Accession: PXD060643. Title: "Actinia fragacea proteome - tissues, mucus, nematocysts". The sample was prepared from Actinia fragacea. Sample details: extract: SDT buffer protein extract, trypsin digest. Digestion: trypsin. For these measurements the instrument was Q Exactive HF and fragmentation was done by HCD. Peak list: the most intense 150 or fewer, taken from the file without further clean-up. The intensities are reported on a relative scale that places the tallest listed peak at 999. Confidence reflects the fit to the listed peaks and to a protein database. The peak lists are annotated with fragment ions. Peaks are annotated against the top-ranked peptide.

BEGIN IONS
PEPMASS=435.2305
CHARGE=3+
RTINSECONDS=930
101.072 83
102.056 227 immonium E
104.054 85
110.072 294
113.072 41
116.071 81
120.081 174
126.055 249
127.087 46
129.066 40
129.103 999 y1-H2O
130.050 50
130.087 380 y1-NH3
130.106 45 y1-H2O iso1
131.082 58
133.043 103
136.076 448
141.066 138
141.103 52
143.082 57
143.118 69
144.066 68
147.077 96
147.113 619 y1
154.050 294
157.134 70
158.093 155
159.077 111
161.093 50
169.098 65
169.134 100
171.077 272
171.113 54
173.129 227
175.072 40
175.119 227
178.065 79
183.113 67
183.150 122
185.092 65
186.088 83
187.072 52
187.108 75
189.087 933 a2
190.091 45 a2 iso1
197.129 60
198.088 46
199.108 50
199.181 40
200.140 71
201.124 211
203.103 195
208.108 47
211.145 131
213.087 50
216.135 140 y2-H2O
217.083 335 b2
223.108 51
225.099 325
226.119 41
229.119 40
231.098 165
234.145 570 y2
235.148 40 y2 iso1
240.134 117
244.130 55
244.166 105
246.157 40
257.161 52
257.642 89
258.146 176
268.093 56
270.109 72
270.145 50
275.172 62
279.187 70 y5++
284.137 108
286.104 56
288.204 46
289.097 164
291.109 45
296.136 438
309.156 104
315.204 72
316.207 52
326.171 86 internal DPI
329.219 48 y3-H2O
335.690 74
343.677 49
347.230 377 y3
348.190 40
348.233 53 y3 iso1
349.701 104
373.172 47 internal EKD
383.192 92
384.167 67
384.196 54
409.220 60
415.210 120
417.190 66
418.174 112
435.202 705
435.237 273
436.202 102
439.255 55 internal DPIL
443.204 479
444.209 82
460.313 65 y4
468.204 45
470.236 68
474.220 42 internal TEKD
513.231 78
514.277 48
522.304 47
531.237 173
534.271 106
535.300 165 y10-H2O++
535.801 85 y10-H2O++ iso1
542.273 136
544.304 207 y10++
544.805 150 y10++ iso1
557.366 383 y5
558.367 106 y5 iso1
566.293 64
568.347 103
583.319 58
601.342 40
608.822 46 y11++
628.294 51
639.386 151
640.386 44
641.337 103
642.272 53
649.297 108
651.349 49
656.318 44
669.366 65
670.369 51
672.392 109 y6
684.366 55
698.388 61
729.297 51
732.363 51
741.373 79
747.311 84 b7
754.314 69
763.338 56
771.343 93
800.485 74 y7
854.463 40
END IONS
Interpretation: SEGTEKDPILSK (firm)
Modified residues: none
Molecular formula: C55H94N14O22
Precursor mass error: +2.3 ppm
Intensity explained: 34%
Cleavages seen: 9 of 11
Protein match: Sodium/calcium exchanger NCL1-like isoform X1 (LOC116296137, A0A6P8I4W2)
Protein positions: 326-337
Neutral mass: 1302.670 Da